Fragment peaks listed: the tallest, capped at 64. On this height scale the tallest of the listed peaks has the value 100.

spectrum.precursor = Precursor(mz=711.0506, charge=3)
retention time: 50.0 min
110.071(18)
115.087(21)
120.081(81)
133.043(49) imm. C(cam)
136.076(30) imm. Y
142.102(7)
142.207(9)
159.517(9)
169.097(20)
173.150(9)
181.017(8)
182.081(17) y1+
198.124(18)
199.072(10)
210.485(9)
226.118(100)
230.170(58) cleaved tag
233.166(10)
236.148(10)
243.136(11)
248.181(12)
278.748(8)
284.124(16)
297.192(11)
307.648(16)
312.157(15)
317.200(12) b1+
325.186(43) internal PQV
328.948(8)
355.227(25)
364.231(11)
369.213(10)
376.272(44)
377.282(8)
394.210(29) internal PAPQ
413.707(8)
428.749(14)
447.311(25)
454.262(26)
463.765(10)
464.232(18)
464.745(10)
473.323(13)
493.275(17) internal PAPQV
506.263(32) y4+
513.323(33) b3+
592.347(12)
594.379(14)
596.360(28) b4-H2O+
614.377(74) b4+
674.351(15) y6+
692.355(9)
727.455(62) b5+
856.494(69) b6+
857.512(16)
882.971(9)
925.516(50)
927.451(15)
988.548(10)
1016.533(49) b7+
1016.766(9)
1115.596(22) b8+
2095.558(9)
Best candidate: (tmt)-SPVTLEC(cam)VVSGVPAPQVY
Probability: 99%
Alternative assignments: nothing close
Mods: a TMT 6/10/11-plex tag on the N-terminus and carbamidomethylation on C7; Molecular formula: C93[13C]4H156N21[15N]O29S; Backbone bonds with an ion: 10 of 17; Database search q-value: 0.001; Organism: Homo sapiens; Neutral mass: 2130.130 Da; Peptide ends: one end was not made by the enzyme

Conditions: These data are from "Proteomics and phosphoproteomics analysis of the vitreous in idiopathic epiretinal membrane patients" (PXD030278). The sample comes from Homo sapiens. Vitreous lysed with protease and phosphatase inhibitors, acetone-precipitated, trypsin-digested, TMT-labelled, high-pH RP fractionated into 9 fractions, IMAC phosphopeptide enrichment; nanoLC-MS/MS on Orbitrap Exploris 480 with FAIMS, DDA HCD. Sample conditions: material: vitreous humor. The proteins had been digested by trypsin. Instrument = Orbitrap Exploris 480; fragmentation = HCD.